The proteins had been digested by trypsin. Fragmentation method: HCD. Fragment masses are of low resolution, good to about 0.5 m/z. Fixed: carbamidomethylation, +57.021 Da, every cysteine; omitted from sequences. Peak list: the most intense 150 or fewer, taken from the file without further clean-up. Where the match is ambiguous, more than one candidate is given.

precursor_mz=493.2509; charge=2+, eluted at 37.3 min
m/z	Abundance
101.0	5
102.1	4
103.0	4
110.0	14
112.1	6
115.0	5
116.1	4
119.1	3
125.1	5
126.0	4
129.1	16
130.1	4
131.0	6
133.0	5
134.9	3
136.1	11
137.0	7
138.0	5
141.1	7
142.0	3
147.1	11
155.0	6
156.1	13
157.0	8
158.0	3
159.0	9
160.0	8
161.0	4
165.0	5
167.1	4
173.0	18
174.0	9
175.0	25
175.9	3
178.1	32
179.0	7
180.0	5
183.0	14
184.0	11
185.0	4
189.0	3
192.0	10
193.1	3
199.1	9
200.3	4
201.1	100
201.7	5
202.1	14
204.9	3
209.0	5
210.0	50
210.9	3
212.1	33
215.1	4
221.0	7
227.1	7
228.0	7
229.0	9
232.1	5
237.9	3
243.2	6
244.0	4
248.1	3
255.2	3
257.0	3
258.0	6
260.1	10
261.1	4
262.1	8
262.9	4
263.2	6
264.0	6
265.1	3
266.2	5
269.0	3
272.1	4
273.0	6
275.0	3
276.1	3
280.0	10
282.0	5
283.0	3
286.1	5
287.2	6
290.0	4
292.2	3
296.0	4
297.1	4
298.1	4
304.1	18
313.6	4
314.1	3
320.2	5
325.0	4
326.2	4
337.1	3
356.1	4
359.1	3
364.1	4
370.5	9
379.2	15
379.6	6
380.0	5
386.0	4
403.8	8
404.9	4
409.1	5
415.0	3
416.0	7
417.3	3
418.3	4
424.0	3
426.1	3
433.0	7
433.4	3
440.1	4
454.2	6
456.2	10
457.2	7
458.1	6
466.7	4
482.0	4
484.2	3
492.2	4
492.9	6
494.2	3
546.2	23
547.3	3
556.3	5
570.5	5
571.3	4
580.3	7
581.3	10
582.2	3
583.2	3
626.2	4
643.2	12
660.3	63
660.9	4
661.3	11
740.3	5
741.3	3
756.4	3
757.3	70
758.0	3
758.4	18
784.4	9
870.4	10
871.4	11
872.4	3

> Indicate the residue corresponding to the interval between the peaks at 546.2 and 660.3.
Difference 114.1, in line with asparagine (N) (residue mass 114.0).

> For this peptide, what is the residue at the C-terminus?
R (arginine).

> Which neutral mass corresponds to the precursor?
984.487 Da, i.e. (m/z − 1.00728) × 2.

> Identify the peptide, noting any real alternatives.
* DLPNIEER - 0.99

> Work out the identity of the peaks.
175.0 y1; 201.1 a2; 229.0 b2; 298.1 a3; 304.1 y2; 379.2 y6++; 440.1 b4; 546.2 y4; 547.3 y4 13C; 643.2 y5-NH3; 660.3 y5; 757.3 y6; 870.4 y7

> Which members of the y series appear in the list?
y1, y2, y4, y5, y6 and y7.